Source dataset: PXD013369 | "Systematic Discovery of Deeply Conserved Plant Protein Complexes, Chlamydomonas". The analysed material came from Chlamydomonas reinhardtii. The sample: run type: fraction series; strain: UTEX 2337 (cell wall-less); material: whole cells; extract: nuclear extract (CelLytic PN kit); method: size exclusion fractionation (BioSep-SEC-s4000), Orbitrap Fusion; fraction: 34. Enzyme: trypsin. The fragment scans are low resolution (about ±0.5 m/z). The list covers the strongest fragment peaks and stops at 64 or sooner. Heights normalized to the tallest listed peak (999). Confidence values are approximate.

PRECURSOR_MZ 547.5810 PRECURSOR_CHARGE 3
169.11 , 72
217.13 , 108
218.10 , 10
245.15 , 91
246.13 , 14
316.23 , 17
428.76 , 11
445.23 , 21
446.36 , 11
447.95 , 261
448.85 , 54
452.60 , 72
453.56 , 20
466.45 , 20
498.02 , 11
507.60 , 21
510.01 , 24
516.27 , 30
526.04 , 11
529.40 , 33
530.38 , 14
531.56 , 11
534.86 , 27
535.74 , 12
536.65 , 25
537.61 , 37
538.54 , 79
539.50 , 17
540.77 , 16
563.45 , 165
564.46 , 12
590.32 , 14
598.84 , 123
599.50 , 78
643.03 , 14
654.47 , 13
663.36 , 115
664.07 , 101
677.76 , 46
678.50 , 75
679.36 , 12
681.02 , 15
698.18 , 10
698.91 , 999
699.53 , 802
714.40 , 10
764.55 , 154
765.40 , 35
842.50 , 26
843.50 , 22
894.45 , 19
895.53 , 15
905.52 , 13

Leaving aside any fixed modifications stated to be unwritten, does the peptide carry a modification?
Yes. To report: carbamidomethylation on C12.

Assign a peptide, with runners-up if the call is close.
LMAEAGYPEESC[Carbamidomethyl]KR
Reliability: firm, 99%
Close rivals: none

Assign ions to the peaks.
217.13 = a2, 245.15 = b2, 510.01 = y13+++, 516.27 = b5, 534.86 = y8++, 563.45 = y9++, 598.84 = y10++, 663.36 = y11++, 698.91 = y12++, 764.55 = y13++

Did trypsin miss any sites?
Missed sites: 1, after K13.

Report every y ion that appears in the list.
y8, y9, y10, y11, y12 and y13.

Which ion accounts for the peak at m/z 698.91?
The peak at m/z 698.91 belongs to y12++, i.e. the last 12 residues (AEAGYPEESCKR), charge 2+.